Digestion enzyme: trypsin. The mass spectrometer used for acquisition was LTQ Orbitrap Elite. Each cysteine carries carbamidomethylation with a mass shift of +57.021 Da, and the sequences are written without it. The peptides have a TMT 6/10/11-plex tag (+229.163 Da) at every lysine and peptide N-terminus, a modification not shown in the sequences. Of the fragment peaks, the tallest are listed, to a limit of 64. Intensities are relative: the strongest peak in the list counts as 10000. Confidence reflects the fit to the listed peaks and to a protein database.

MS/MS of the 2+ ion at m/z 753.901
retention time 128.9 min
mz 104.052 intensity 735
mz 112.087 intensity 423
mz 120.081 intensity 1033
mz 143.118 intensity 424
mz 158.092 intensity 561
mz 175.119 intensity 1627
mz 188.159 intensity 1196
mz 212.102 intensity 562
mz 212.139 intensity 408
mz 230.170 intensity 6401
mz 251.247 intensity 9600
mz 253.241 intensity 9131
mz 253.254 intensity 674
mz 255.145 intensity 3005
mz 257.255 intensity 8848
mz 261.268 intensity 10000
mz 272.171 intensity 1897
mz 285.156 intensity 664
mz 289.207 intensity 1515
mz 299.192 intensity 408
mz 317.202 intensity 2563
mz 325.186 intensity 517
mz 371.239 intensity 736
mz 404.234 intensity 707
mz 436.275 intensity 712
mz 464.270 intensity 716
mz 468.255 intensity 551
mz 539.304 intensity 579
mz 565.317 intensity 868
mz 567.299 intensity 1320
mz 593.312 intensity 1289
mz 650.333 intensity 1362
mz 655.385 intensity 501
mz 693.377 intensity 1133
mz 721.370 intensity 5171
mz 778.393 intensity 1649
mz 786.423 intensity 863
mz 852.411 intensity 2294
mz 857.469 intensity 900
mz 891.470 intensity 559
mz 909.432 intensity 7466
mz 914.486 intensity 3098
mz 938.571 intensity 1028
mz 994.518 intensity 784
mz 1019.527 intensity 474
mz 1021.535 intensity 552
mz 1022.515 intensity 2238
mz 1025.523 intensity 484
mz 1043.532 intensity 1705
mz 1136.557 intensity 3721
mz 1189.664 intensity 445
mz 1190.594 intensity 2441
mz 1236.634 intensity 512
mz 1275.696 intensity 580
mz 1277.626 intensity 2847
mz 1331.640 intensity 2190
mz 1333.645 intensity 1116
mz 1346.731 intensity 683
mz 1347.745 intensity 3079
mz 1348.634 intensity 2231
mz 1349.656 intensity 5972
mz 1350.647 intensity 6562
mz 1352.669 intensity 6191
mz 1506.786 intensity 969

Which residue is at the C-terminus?
Arginine, symbol R.

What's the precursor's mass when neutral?
1505.787 Da [(m/z − 1.00728) × 2].

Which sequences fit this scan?
SFEGAMGINVPR
Assignment confidence: 99%

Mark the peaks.
909.432 [b(7)] | 230.170 [intact tag] | 721.370 [b(5)] | 1136.557 [b(9)] | 914.486 [y(9)] | 255.145 [y(2)-NH3] | 317.202 [b(1)] | 1190.594 [y(11)] | 852.411 [b(6)] | 1022.515 [b(8)] | 272.171 [y(2)] | 1043.532 [y(10)] | 175.119 [y(1)] | 289.207 [a(1)] | 650.333 [b(4)] | 593.312 [b(3)] | 693.377 [a(5)] | 120.081 [immonium F] | 1506.786 [parent] | 857.469 [y(8)] | 565.317 [a(3)] | 786.423 [y(7)] | 994.518 [a(8)] | 371.239 [y(3)] | 104.052 [immonium M] | 464.270 [b(2)] | 436.275 [a(2)] | 285.156 [internal-GIN] | 158.092 [y(1)-NH3] | 468.255 [y(4)-NH3] | 655.385 [y(6)] | 1025.523 [y(10)-H2O] | 112.087 [immonium R-NH3]

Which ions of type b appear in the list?
b1, b2, b3, b4, b5, b6, b7, b8 and b9.